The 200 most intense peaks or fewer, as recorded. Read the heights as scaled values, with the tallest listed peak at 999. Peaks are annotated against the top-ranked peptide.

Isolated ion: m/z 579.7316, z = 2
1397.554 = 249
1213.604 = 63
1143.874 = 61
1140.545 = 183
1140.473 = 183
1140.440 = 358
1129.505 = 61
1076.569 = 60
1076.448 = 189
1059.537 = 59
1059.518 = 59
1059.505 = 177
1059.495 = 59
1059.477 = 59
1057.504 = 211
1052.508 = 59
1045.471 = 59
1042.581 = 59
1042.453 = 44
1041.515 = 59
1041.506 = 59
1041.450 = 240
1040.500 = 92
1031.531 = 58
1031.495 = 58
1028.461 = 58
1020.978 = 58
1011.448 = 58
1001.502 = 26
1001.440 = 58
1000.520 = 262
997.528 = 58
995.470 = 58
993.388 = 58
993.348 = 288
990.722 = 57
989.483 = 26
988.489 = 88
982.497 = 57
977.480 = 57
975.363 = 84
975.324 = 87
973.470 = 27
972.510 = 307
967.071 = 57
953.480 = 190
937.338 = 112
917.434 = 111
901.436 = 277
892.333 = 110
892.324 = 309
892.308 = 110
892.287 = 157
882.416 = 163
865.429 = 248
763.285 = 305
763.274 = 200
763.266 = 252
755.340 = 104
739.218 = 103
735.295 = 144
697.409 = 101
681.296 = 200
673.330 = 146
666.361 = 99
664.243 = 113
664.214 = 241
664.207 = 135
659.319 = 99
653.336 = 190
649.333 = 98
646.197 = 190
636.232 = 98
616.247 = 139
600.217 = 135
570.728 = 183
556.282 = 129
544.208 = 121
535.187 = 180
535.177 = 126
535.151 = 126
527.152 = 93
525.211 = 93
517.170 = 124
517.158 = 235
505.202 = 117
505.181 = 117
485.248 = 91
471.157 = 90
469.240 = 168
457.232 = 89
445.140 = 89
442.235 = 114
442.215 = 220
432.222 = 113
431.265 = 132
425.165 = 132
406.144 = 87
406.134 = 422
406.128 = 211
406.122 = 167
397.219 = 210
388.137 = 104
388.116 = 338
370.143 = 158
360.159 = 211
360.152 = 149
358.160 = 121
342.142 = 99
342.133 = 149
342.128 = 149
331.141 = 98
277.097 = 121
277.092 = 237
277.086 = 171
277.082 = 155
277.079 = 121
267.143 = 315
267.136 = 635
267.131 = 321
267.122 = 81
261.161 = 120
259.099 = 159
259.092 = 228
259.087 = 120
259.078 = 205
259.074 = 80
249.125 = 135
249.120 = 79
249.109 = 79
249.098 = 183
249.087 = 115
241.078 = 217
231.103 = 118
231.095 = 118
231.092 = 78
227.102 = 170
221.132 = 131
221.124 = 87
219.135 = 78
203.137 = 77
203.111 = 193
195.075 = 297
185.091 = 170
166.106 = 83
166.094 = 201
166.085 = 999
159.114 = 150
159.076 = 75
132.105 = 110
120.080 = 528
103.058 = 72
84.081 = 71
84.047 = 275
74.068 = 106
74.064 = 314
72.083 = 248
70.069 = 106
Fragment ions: imm(V) = 72.083; imm(F) = 120.080; y1 = 166.085; a2 = 249.087; y2-H2O = 249.125; b2-H2O = 259.078; y2 = 267.136; b2 = 277.086; b3-CH4SO = 342.128; int EEV = 358.160; b3-H2O = 388.116; int EEE = 388.137; b3 = 406.128; b4-H2O = 517.158; b4 = 535.177; precursor-H2O++ = 570.728; b5-CH4SO = 600.217; b5-H2O = 646.197; b5 = 664.214; b6 = 763.285; b7 = 892.324; b8-H2O = 975.363; b8 = 993.388
Ranking:
1. M[+15.9949]EEEEVETF, probability 99%
Modifications: oxidation on M1
Chemical formula: C48H71N9O22S
Error: +4.5 ppm
Cleavages seen: 7 of 8
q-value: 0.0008
Neutral mass: 1157.449 Da
Order not fixed by the main ion series: M1-E2

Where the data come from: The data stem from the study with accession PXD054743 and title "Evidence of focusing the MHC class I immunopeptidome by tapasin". Organism(s): Homo sapiens. The spectra come from peptides that were not subjected to protease digestion. Mass spectrometer used: TripleTOF 5600.